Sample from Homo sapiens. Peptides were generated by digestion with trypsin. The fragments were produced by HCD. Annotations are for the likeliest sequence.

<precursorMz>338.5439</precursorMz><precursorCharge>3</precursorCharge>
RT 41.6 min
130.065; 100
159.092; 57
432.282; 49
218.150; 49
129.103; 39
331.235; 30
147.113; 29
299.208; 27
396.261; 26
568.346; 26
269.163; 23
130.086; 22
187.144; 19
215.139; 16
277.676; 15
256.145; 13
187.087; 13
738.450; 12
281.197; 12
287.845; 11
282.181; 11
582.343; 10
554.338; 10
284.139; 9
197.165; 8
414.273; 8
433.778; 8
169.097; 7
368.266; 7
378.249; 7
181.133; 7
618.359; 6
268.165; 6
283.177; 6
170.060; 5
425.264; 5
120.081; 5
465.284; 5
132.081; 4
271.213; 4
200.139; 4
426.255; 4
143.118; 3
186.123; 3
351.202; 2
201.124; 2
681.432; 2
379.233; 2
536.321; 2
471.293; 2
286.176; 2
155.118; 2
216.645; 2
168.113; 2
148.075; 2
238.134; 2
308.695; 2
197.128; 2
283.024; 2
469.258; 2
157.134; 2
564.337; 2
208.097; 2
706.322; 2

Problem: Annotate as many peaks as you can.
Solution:
y_1 +K: 147.113
y_2 +A: 218.150
y_3 +L: 331.235
y_4 +T: 432.282
y_4^2: 216.645
y_5 +W: 618.359
b_2 +KG: 186.123
b_3 +L: 299.208
b_4 +P: 396.261
b_5 +W: 582.343
y_1-18: 129.103
y_1-17: 130.086
y_2-18: 200.139
y_2-17: 201.124
y_4-18: 414.273
b_2-18: 168.113
b_2-17: 169.097
b_3-18: 281.197
b_3-17: 282.181
b_4-18: 378.249
b_4-17: 379.233
a_3: 271.213
a_4: 368.266
internal-TL-28: 187.144
internal-TL-18: 197.128
internal-TL: 215.139
internal-PW-28: 256.145
internal-GLP: 268.165
internal-PW: 284.139
internal-TLA: 286.176
W immonium: 159.092

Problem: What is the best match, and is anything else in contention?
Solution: KGLPWTLAK (99%)

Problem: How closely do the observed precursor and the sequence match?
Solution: m/z calculated: 338.5429. Resulting error: +2.9 ppm.

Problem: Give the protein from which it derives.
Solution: Oxaloacetate tautomerase FAHD1, mitochondrial (FAHD1, Q6P587), residues 112 to 120.

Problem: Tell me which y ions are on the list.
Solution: y1, y2, y3, y4 and y5.